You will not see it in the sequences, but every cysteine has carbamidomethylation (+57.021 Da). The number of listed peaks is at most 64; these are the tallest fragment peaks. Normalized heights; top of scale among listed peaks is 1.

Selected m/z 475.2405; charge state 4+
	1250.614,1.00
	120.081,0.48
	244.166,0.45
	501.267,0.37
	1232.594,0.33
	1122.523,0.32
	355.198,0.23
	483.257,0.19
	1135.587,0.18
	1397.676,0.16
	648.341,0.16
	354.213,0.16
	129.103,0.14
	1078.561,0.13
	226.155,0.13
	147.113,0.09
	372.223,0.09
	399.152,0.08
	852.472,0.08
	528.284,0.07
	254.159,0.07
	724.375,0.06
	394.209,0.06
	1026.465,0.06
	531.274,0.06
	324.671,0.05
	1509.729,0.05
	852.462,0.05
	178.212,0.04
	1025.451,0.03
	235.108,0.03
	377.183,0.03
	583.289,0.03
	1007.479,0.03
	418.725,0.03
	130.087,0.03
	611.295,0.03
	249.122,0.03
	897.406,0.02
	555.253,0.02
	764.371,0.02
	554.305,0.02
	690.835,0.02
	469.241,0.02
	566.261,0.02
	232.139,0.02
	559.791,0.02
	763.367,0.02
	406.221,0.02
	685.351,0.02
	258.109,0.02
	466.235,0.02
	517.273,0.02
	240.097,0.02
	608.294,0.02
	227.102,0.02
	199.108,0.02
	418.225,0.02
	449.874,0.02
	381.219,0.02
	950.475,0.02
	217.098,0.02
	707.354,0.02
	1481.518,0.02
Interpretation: RPQDNLKPEGDFEQPK
Assignment confidence: 0.85
Lower-ranked matches: another sequence or form 0.15
Modified residues: none
Formula: C82H128N24O28
Precursor error: -0.1 ppm
Intensity explained: 81%
Measured neutral mass: 1896.933 Da
Peaks accounted for:
120.08 → immonium F
129.10 → y1-18
130.09 → y1-17
147.11 → y1
199.11 → internal PE-28
226.16 → y2-18
227.10 → internal PE
240.10 → internal EQ-18
244.17 → y2
249.12 → b4^2
254.16 → b2
258.11 → internal EQ
324.67 → y5^2
354.21 → y3-18
355.20 → y3-17
372.22 → y3
399.15 → internal PEGD
418.23 → b7-17^2
483.26 → y4-18
501.27 → y4
531.27 → b9-17^2
559.79 → b10-17^2
611.30 → b5
648.34 → y5
690.84 → b12-17^2
707.35 → b6-17
724.38 → b6
763.37 → y6
852.47 → b7
1078.56 → b9
1135.59 → b10
1232.59 → b11-18
1250.61 → b11
1397.68 → b12

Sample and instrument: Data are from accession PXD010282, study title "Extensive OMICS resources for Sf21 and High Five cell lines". Species listed for the study: Spodoptera frugiperda and Trichoplusia ni. The sample: strain: High Five; material: cells; extract: tryptic peptides, high pH reversed-phase prefractionated; method: MaxQuant Andromeda peak list, HCD FTMS. Enzyme used for proteolysis: trypsin. Fragment peaks have been charge-reduced to 1+ wherever their charge could be determined.